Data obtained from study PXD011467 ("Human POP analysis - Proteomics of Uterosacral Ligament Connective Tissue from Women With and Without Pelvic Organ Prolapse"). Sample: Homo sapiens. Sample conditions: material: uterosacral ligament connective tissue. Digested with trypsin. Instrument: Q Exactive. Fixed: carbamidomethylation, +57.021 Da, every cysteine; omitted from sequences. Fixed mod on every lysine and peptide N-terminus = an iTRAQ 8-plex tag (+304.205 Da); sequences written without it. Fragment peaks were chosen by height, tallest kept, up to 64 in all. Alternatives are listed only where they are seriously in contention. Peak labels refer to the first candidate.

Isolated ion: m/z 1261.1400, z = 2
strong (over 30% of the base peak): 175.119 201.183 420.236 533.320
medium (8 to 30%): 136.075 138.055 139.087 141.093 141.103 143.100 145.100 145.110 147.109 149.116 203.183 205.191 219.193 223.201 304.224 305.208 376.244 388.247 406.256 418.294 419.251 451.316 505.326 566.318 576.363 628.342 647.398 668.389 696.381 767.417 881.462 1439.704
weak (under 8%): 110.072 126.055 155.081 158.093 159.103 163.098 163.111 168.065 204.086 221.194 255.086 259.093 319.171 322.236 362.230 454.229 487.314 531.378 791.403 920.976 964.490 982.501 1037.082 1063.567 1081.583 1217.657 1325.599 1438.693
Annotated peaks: 175.119: y1+ +R; 628.342: y6+; 791.403: y7+ +Y; 420.236: b1+ +D; 533.320: b2+ +L; 696.381: b3+ +Y; 767.417: b4+ +A; 881.462: b5+ +N; 982.501: b6+ +T; 1081.583: b7+ +V; 158.093: y1-NH3+; 964.490: b6-H2O+; 1063.567: b7-H2O+; 505.326: a2+; 668.389: a3+; 454.229: int(PGIAD); 136.075: imm. Y
First choice: DLYANTVLSGGSTM(ox)YPGIADR
Match probability: 0.90
Other contenders: none
Modified residues: oxidation on M14; Formula: C102[13C]7H173N28[15N]O37S; Monoisotopic mass: 2520.2473 Da; Precursor error: +7.2 ppm; Matched intensity: 38%; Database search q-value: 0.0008; Organism: Homo sapiens; Observed mass: 2520.265 Da